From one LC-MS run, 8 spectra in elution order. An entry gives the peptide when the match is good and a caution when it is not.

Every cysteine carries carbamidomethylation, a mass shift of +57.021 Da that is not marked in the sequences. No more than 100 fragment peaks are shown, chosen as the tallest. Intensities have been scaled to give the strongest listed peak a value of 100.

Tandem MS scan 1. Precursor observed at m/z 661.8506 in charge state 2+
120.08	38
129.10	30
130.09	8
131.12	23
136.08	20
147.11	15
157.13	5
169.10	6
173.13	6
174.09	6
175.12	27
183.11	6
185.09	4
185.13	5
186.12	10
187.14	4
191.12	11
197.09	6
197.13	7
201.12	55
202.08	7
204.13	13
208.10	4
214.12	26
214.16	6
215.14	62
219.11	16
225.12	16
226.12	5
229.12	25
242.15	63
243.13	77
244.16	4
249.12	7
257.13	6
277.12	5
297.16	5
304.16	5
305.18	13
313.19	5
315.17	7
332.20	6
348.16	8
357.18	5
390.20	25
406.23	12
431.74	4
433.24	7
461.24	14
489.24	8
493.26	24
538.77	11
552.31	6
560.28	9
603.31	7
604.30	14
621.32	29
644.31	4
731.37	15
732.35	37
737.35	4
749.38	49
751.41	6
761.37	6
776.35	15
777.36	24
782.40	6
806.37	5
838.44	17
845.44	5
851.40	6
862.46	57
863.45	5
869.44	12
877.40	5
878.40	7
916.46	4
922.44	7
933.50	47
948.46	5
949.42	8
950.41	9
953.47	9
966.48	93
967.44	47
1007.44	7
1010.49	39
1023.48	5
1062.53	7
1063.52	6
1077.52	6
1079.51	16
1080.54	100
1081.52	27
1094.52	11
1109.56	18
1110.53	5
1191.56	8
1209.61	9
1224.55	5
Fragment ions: -
First choice: unidentified

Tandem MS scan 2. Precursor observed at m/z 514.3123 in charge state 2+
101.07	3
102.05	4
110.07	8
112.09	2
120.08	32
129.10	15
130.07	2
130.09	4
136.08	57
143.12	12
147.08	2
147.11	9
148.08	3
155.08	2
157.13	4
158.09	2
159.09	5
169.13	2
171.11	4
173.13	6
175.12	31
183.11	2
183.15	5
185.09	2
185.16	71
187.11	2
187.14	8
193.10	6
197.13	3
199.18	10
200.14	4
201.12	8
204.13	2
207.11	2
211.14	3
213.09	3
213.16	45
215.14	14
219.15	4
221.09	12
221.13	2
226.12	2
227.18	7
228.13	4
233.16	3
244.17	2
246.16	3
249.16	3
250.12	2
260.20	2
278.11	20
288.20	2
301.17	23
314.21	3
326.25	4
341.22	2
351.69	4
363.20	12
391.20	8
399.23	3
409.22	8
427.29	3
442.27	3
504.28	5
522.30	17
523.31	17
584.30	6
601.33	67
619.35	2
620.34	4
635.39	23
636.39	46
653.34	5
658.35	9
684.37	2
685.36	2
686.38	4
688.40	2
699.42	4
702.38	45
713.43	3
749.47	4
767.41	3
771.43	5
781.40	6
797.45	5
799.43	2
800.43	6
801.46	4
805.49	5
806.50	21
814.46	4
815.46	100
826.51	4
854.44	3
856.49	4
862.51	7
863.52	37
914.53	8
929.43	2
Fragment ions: 112.09 (Imm-R-NH3), 158.09 (y1-NH3), 175.12 (y1), 183.15 (internal PL-CO), 185.16 (a2), 187.14 (internal IT-CO), 197.13 (internal IT-H2O), 211.14 (internal PL), 213.16 (b2), 215.14 (internal IT), 301.17 (y5^2), 314.21 (internal VIT), 326.25 (b3), 351.69 (y6^2), 391.20 (y3), 399.23 (y7-H2O^2), 427.29 (b4), 504.28 (y4), 584.30 (y5-NH3), 601.33 (y5), 684.37 (y6-H2O), 685.36 (y6-NH3), 702.38 (y6), 797.45 (y7-H2O), 815.46 (y7), 914.53 (y8)
First choice: LVITPLTDR
Confidence in the match: probable
Calculated monoisotopic mass: 1026.6073 Da; Mass error: +2.6 ppm; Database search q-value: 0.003

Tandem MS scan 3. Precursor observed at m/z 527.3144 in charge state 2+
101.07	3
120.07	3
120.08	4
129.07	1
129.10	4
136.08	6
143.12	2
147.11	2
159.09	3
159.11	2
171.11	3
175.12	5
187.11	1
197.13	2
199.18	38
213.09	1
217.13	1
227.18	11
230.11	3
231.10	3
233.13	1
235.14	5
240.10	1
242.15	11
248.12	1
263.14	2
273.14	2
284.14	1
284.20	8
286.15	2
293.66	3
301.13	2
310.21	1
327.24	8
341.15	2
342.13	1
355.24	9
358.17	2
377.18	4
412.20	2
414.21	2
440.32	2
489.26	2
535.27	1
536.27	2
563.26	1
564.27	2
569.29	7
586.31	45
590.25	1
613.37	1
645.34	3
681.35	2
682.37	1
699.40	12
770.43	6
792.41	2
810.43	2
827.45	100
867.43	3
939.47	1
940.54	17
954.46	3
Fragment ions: 101.07 (Imm-Q), 159.09 (Imm-W), 175.12 (y1), 199.18 (a2), 227.18 (b2), 242.15 (internal LQ), 293.66 (y4^2), 327.24 (a3), 355.24 (b3), 412.20 (internal PQW), 489.26 (y3), 569.29 (y4-NH3), 586.31 (y4), 682.37 (y5-NH3), 699.40 (y5), 810.43 (y6-NH3), 827.45 (y6), 940.54 (y7)
First choice: LLQLPQWR
Confidence in the match: probable
Calculated monoisotopic mass: 1052.6131 Da; Mass error: +1.1 ppm; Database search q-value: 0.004

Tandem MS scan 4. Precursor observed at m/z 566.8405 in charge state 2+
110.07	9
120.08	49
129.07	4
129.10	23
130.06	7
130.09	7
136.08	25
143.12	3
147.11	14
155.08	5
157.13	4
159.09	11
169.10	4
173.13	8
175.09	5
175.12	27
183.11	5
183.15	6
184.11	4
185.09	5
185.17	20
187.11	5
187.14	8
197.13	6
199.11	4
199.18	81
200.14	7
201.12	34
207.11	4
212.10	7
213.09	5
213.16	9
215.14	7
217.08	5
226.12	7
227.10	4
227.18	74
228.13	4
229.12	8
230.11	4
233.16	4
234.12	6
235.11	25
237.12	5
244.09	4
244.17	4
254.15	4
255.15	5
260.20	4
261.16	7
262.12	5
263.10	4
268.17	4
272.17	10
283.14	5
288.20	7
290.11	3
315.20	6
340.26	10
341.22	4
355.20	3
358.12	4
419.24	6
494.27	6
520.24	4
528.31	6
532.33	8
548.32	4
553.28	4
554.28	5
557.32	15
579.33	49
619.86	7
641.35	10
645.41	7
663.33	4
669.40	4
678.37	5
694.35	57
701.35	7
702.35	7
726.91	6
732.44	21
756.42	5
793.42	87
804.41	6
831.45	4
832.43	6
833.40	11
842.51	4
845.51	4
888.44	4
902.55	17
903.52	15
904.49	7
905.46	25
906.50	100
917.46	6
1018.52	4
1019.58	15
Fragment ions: 120.08 (Imm-F), 175.12 (y1), 185.17 (internal IV-CO), 199.18 (a2), 207.11 (internal SF-CO), 213.16 (internal IV), 227.18 (b2), 233.16 (internal FI-CO), 235.11 (internal SF), 261.16 (internal FI), 288.20 (y2), 340.26 (b3), 579.33 (y5), 694.35 (y6), 793.42 (y7), 906.50 (y8), 1019.58 (y9)
First choice: ILIVDGSFIR
Confidence in the match: probable
Calculated monoisotopic mass: 1131.6652 Da; Mass error: +1.1 ppm; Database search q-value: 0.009

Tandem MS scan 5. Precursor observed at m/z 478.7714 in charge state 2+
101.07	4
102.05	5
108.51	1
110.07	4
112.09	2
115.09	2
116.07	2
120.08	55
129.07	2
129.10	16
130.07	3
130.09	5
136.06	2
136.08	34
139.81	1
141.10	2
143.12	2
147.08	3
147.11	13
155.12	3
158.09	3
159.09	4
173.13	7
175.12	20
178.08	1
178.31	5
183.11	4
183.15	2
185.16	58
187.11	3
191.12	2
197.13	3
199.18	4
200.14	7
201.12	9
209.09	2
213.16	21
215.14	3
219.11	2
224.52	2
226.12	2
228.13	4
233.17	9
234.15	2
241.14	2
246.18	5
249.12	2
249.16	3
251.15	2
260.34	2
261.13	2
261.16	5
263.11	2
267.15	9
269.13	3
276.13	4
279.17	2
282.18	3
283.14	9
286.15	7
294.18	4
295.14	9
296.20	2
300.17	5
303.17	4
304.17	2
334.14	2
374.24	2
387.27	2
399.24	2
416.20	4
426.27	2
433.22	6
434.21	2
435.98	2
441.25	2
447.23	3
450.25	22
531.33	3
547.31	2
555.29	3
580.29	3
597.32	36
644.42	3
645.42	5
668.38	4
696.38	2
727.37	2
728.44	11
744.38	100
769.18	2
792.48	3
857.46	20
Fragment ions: 101.07 (Imm-Q), 112.09 (Imm-R-NH3), 120.08 (Imm-F), 158.09 (y1-NH3), 175.12 (y1), 185.16 (a2), 213.16 (b2), 233.17 (internal LF-CO), 261.16 (internal LF), 267.15 (internal FF-CO), 276.13 (internal FQ), 286.15 (y2-NH3), 295.14 (internal FF), 303.17 (y2), 433.22 (y3-NH3), 450.25 (y3), 555.29 (internal LFFF), 580.29 (y4-NH3), 597.32 (y4), 744.38 (y5), 857.46 (y6)
First choice: VLFFFQR
Confidence in the match: confident
Calculated monoisotopic mass: 955.5280 Da; Mass error: +0.3 ppm; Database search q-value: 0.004

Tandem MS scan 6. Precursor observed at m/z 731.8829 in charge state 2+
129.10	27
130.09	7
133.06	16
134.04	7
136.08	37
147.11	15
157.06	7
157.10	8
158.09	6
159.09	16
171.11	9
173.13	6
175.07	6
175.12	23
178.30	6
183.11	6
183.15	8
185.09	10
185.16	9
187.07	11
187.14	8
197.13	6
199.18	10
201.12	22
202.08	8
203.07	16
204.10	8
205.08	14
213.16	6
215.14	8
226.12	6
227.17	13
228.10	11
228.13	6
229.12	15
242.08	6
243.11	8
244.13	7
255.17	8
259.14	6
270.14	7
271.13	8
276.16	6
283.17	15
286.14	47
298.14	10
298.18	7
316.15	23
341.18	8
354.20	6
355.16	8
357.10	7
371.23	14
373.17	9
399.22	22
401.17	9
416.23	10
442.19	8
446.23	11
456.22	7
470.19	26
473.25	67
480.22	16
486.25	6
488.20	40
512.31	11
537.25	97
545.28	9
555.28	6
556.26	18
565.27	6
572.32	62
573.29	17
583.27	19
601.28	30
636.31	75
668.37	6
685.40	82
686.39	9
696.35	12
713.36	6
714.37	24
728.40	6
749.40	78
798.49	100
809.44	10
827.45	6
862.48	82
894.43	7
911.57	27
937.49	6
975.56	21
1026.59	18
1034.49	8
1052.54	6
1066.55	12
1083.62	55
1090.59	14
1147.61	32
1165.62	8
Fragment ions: 158.09 (y1-NH3), 175.07 (a2), 175.12 (y1), 203.07 (b2), 259.14 (y2-NH3), 276.16 (y2), 286.14 (internal DIG), 298.14 (b3-H2O), 316.15 (b3), 355.16 (b4-H2O), 373.17 (b4), 399.22 (internal IGDI), 401.17 (internal DIGD), 416.23 (y4-CH4SO), 470.19 (b5-H2O), 473.25 (y5-CH4SO), 480.22 (y4), 488.20 (b5), 537.25 (y5), 572.32 (y6-CH4SO), 583.27 (b6-H2O), 601.28 (b6), 636.31 (y6), 685.40 (y7-CH4SO), 696.35 (b7-H2O), 714.37 (b7), 749.40 (y7), 798.49 (y8-CH4SO), 809.44 (b8-H2O), 827.45 (b8), 862.48 (y8), 911.57 (y9-CH4SO), 975.56 (y9), 1026.59 (y10-CH4SO), 1083.62 (y11-CH4SO), 1090.59 (y10), 1147.61 (y11)
First choice: SDIGDILLVGGM(ox)TR
Confidence in the match: confident
Calculated monoisotopic mass: 1461.7497 Da; Mass error: +1.0 ppm; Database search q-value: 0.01

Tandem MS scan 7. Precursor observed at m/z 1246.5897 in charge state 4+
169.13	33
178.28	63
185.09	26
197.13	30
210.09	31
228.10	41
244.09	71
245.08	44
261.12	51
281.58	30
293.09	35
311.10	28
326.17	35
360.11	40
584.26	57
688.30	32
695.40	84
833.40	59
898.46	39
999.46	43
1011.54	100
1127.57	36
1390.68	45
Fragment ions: -
First choice: no confident match

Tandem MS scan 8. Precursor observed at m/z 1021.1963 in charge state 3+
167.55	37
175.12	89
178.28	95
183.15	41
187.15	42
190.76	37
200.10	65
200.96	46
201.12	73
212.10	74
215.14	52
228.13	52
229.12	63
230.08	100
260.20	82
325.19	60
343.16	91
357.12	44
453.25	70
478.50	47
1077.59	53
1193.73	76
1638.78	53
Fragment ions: -
First choice: unassigned

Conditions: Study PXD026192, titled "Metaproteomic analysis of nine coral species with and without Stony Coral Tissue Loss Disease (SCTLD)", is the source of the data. The digesting enzyme was trypsin. The mass spectrometer was Orbitrap Fusion Lumos.